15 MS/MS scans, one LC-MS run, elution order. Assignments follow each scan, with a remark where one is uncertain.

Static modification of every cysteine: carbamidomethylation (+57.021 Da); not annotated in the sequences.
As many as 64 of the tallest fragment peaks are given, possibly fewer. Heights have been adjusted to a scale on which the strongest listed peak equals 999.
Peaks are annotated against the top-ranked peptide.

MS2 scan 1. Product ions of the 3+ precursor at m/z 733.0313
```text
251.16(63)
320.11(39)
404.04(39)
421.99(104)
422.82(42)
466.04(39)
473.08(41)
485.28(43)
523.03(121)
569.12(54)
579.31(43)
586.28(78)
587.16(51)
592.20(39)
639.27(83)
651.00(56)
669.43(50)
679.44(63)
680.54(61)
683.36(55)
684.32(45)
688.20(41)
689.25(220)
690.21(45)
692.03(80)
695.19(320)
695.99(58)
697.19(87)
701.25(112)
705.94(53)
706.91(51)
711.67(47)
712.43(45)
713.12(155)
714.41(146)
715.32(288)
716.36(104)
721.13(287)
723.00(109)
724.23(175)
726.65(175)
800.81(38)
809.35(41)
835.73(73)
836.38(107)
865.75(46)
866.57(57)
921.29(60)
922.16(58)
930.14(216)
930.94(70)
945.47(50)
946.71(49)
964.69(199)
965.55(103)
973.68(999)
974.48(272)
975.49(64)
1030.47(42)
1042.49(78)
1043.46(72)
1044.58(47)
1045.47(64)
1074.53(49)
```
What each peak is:
485.28	y4
586.28	y5
701.25	y6
945.47	y8
1074.53	y9
809.35	y14(2+)
930.14	y16(2+)
973.68	y17(2+)
695.19	y18(3+)
251.16	b2
466.04	b4
579.31	b5
836.38	b7
683.36	y6-H2O
320.11	b3-H2O
689.25	b6-H2O or y18-H2O(3+)
726.65	p-H2O(3+)
Proposed peptide: IHSQIQEASQEEDDTPLKK selected as M+1 0.99

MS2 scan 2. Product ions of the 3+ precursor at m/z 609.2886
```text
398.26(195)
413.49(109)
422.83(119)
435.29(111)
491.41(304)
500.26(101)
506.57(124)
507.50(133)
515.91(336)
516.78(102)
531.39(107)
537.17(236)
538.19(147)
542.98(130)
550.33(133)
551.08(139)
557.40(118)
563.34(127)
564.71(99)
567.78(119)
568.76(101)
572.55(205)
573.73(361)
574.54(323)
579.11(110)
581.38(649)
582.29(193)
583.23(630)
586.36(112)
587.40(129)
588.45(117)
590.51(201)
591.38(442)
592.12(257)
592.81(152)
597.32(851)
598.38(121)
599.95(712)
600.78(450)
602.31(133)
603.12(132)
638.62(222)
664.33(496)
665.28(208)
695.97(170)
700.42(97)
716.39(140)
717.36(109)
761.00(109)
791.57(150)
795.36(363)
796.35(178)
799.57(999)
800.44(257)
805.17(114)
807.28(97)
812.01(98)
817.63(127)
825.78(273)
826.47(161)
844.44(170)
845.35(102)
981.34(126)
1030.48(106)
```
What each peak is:
435.29	y3
550.33	y4
664.33	y5
795.36	y6
981.34	y7
491.41	y7(2+)
799.57	y13(2+)
844.44	b8
422.83	b8(2+)
1030.48	b9
515.91	b9(2+)
581.38	b10(2+)
638.62	b11(2+)
695.97	b12(2+)
825.78	b14(2+)
665.28	y5 M+1
796.35	y6 M+1
845.35	b8 M+1
Proposed peptide: KVPACNSSWMNDFIR selected as M+1 0.99

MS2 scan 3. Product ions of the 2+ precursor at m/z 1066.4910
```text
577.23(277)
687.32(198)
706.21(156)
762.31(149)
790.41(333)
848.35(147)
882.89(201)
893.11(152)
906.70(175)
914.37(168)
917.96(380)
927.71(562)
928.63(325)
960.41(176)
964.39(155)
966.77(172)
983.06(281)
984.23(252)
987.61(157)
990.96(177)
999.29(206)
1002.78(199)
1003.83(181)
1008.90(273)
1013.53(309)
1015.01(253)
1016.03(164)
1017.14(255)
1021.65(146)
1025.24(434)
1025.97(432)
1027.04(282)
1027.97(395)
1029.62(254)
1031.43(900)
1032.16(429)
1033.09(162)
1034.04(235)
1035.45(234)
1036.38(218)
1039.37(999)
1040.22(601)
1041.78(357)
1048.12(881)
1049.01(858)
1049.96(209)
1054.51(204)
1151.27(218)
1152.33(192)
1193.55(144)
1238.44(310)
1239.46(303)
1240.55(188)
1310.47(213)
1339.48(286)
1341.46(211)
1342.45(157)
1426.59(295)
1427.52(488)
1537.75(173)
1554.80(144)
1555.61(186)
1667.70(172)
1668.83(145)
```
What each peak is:
577.23	y5
790.41	y8
1036.38	y10
1238.44	y12
1339.48	y13
1426.59	y14
1341.46	b12
1554.80	b15
1667.70	b16
687.32	b6-H2O
1239.46	y12 M+1
1342.45	b12 M+1
1668.83	b16 M+1
Proposed peptide: SLYEVLSTSDDMGGVLSDDK selected as M+1 0.90

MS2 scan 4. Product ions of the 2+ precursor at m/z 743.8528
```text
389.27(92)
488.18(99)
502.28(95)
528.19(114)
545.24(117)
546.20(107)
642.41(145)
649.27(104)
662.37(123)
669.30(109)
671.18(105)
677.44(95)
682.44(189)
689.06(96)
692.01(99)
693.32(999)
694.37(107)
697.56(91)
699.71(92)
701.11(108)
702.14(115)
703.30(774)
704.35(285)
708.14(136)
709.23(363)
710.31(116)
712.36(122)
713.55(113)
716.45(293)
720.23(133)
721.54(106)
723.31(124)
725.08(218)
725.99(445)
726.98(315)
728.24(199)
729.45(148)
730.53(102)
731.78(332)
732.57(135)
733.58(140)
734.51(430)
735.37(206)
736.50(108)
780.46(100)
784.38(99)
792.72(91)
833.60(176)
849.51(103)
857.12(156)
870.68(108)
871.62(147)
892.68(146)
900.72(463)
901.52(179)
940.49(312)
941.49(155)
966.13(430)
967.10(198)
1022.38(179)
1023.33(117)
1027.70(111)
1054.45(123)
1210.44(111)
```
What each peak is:
389.27	y3
502.28	y4
649.27	y5
780.46	y6
940.49	y7
642.41	y10(2+)
1210.44	b10
528.19	b5-H2O
734.51	p-H2O(2+)
941.49	y7 M+1
Proposed peptide: DSETLCMFLLEK selected as M+1 0.90

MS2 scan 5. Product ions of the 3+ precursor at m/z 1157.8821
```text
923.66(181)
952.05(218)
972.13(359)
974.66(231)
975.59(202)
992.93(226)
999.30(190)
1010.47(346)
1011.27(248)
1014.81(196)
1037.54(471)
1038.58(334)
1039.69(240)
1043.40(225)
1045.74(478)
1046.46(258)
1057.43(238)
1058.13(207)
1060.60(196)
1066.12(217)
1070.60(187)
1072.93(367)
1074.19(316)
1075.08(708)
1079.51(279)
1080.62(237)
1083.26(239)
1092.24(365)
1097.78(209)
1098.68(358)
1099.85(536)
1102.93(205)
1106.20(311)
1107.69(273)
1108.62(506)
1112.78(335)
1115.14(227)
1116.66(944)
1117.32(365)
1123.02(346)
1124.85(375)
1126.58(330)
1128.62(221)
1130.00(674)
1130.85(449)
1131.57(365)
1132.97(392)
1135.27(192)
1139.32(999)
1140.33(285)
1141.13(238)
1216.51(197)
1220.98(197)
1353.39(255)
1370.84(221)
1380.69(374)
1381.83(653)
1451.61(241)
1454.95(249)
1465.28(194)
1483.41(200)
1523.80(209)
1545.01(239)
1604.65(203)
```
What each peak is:
1079.51	y9
1380.69	y12
1451.61	y13
974.66	b19(2+)
1045.74	b21(2+)
1074.19	b22(2+)
1131.57	b23(2+)
1080.62	y9 M+1
Proposed peptide: DYTLAHAPFSGSSNAGGQWAAGDEPLYYIVSPK selected as M+2 0.65; DYTLAHAPFSGSSN(deam)AGGQWAAGDEPLYYIVSPK selected as M+1 0.10

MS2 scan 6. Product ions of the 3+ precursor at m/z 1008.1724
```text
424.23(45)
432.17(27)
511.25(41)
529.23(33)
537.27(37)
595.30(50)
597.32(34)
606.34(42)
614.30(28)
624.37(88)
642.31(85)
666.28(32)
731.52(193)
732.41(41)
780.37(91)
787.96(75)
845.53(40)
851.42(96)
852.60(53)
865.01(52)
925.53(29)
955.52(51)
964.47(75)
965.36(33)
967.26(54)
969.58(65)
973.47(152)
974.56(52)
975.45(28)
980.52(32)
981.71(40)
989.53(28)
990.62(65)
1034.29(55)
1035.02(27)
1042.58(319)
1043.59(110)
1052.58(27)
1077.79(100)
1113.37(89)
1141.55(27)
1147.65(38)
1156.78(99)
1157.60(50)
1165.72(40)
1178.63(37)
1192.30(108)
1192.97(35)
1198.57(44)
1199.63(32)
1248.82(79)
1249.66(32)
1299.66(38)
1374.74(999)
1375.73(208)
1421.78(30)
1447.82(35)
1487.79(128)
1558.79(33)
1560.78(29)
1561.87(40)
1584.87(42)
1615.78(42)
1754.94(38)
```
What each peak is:
731.52	y12(2+)
787.96	y13(2+)
969.58	y16(2+)
1077.79	y18(2+)
1113.37	y19(2+)
1156.78	y20(2+)
1192.30	y21(2+)
1248.82	y22(2+)
955.52	b10
624.37	b12(2+)
1447.82	b14
1560.78	b15
851.42	b9-NH3
Proposed peptide: GLLEILASASEYAELPSRPGEEEYIER selected as M+1 0.90

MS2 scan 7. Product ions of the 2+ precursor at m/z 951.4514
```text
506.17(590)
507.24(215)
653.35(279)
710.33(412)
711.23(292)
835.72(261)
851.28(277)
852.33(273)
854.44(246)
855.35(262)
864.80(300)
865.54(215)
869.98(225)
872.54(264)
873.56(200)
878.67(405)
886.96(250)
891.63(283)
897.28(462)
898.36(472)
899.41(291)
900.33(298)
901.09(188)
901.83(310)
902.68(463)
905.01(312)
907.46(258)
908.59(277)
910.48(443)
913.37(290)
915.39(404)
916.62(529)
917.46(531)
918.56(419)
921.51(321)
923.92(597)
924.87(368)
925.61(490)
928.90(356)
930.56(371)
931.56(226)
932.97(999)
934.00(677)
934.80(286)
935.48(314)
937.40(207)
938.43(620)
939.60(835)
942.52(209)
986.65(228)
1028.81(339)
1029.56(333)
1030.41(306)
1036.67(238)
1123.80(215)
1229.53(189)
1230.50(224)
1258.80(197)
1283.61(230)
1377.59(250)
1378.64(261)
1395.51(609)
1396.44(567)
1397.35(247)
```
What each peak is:
506.17	y4
653.35	y5
710.33	y6
898.36	y8
1229.53	y11
915.39	y17(2+)
1395.51	b14
1283.61	y12-NH3
854.44	b9-H2O
1230.50	b13-H2O
1377.59	b14-H2O
507.24	y4 M+1
899.41	y8 M+1
1396.44	b14 M+1
Proposed peptide: ASDLDVASIMGMGFPSFR selected as M+1 0.90

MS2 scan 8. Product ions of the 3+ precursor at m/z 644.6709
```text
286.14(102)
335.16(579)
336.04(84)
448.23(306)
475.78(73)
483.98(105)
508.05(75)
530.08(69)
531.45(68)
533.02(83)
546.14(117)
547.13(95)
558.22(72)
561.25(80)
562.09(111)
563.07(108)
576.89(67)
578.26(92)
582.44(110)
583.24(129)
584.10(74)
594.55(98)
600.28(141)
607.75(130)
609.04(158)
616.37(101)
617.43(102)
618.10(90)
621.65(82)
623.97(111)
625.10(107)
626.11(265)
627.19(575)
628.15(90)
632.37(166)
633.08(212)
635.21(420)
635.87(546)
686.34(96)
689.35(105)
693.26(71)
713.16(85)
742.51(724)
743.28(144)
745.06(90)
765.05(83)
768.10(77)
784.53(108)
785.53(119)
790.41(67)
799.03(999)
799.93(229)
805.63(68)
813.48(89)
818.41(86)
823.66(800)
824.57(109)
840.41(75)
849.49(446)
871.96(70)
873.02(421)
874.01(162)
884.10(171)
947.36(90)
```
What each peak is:
335.16	y3
448.23	y4
561.25	y5
689.35	y6
818.41	y7
947.36	y8
823.66	y15(2+)
873.02	y16(2+)
286.14	b3
600.28	b6
713.16	b7
784.53	b8
742.51	b14(2+)
799.03	b15(2+)
849.49	b16(2+)
583.24	b6-NH3
840.41	b16-H2O(2+)
884.10	b17-H2O(2+)
Proposed peptide: DAVANELASLEEQLITSK selected as M+1 0.99

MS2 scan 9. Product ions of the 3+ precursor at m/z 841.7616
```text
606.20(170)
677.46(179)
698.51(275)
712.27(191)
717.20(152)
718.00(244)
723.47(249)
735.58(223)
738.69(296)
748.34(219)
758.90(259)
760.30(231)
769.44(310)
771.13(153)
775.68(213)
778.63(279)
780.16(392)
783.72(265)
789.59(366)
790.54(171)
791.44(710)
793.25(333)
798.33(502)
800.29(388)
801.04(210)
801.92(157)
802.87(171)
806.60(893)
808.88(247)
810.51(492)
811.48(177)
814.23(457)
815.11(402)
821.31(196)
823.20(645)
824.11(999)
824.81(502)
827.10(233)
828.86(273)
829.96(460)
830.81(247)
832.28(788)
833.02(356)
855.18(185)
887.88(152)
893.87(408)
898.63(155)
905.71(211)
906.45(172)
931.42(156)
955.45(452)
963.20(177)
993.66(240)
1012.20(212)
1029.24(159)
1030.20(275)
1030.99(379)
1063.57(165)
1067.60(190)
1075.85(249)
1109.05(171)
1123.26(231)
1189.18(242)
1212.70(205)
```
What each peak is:
791.44	y7
955.45	y17(2+)
1012.20	y18(2+)
1212.70	b12
1030.20	b19(2+)
1123.26	b21(2+)
712.27	b7 or y12(2+)
Proposed peptide: EGVITIVDGNTLYNELEVVEGMK selected as M+1 0.55

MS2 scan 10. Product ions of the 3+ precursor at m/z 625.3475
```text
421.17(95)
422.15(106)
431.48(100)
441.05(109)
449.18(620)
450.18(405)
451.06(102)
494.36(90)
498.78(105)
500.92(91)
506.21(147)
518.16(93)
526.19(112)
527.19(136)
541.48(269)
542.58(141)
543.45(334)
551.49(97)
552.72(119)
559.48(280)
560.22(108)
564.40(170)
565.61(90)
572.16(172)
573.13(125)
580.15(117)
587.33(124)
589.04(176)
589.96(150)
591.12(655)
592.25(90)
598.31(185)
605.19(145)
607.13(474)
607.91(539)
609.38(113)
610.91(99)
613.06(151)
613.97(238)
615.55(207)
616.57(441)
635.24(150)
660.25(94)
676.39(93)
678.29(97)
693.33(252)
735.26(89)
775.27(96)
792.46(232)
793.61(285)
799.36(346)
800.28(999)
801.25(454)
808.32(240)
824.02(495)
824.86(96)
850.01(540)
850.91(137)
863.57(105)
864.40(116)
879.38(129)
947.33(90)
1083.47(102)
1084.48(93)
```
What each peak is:
564.40	y4
693.33	y5
792.46	y6
863.57	y7
824.02	y16(2+)
527.19	b6
598.31	b7
879.38	b10
541.48	b12(2+)
591.12	b13(2+)
793.61	b16(2+)
850.01	b17(2+)
Proposed peptide: IIVSGGAPLAMAVEEFLR selected as M+1 0.90

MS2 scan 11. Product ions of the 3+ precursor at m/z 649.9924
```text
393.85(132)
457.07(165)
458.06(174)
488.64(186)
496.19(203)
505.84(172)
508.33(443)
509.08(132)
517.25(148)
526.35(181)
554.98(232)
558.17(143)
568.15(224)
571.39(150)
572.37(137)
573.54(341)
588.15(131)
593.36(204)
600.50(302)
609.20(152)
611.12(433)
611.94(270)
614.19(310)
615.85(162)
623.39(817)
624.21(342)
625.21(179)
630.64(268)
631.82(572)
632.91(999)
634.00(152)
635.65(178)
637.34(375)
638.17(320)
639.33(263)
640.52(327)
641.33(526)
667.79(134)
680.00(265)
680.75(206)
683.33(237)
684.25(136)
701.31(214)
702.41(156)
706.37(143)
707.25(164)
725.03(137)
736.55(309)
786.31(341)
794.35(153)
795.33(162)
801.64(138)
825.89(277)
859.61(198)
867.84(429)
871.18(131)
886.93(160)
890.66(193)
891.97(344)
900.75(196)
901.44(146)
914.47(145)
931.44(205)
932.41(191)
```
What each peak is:
623.39	y5
786.31	y6
914.47	y7
508.33	y8(2+)
680.00	y11(2+)
736.55	y12(2+)
859.61	y14(2+)
588.15	b5
701.31	b6
931.44	b8
683.33	b6-H2O
624.21	y5 M+1
684.25	b6-H2O M+1
Proposed peptide: EVMDLIMVTQYFDTIK selected as M+2 0.98

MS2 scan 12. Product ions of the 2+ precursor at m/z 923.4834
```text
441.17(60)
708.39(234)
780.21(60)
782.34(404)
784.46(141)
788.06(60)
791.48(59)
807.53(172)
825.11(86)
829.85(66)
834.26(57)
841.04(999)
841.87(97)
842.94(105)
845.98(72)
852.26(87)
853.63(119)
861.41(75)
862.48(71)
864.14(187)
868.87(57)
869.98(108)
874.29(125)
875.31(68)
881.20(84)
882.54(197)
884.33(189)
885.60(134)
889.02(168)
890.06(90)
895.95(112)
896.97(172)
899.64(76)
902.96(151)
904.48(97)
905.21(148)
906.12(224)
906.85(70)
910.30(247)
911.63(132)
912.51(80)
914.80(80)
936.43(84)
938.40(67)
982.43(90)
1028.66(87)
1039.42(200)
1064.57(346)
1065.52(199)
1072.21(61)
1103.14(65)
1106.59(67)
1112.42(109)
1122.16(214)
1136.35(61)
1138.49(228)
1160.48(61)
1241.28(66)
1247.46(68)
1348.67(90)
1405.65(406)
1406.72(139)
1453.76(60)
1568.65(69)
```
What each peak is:
782.34	y6
910.30	y7
1039.42	y8
1138.49	y9
1348.67	y11
1405.65	y12
441.17	b4
708.39	b7
807.53	b8
936.43	b9
1064.57	b10
1453.76	b13
1065.52	b10 M+1
1406.72	y12 M+1
Proposed peptide: LDLVGPIVEQPEYNLF 0.90

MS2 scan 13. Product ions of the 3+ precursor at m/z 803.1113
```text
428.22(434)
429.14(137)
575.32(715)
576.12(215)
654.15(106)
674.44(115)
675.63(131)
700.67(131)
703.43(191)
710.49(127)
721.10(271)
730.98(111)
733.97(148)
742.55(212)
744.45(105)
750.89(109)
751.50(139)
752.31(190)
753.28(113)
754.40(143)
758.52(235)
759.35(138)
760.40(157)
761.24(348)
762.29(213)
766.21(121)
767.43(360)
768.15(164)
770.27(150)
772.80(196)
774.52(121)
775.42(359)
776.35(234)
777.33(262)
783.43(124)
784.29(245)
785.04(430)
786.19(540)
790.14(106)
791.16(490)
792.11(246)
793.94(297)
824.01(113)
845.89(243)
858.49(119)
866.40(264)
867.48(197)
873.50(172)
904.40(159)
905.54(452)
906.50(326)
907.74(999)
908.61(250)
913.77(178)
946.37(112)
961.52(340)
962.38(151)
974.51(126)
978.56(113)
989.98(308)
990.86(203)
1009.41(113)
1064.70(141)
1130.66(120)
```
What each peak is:
428.22	y4
575.32	y5
674.44	y6
775.42	y7
904.40	y8
961.52	y9
767.43	y15(2+)
824.01	y16(2+)
905.54	y17(2+)
760.40	b7
873.50	b8
974.51	b9
989.98	b19(2+)
1130.66	b22(2+)
907.74	b18-H2O(2+)
429.14	y4 M+1
576.12	y5 M+1
776.35	y7 M+1
962.38	y9 M+1
Proposed peptide: VATVLLYLTDVAEGGETVFPLAK selected as M+1 0.99

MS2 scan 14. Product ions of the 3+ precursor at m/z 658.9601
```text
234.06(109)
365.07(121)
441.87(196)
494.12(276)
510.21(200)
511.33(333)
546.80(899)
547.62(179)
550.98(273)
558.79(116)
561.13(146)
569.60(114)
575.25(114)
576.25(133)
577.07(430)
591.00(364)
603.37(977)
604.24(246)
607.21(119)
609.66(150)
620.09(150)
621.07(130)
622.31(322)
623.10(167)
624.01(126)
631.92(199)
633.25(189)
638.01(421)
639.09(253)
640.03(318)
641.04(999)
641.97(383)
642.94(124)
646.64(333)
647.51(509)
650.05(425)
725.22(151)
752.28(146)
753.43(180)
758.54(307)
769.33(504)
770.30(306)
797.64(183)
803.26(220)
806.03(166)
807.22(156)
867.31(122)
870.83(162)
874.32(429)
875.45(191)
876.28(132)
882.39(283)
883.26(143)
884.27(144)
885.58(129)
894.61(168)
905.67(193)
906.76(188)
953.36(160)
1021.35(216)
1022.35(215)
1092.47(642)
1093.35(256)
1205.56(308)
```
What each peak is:
234.06	y2
510.21	y4
769.33	y6
882.39	y7
441.87	y7(2+)
953.36	y8
550.98	y9(2+)
894.61	y15(2+)
575.25	b5
803.26	b7
874.32	b8
1021.35	b9
511.33	b9(2+)
1092.47	b10
546.80	b10(2+)
1205.56	b11
603.37	b11(2+)
797.64	b14(2+)
870.83	b15(2+)
752.28	y6-NH3
885.58	y15-H2O(2+)
770.30	y6 M+1
875.45	b8 M+1
883.26	y7 M+1
1093.35	b10 M+1
Proposed peptide: ADCLDDLAFAIMQEM(ox)SK selected as M+1 0.65; ADCLDDLAFAIM(ox)QEMSK selected as M+1 0.30

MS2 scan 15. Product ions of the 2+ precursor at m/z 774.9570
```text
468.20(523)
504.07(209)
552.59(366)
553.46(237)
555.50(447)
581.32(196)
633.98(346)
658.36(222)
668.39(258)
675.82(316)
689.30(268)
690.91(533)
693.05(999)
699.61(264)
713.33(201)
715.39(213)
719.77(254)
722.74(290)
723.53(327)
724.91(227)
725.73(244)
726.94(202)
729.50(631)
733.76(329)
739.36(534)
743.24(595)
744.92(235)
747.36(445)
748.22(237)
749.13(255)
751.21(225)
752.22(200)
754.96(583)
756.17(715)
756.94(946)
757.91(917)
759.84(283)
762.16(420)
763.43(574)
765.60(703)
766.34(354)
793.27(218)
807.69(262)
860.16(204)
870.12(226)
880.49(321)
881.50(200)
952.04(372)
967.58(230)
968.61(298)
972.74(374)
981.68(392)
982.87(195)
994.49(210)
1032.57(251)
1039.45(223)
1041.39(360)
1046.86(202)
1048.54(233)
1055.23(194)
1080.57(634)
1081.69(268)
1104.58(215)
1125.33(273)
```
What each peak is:
468.20	y4
581.32	y5
793.27	y7
880.49	y8
668.39	b7
967.58	b10
1080.57	b11
765.60	p-H2O(2+)
881.50	y8 M+1
1081.69	b11 M+1
Proposed peptide: ALLADLASLVLSAYK selected as M+1 0.30

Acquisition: Peptides were produced with trypsin as the protease. Spectra were acquired by CID fragmentation. The fragment scans are low resolution (about ±0.5 m/z).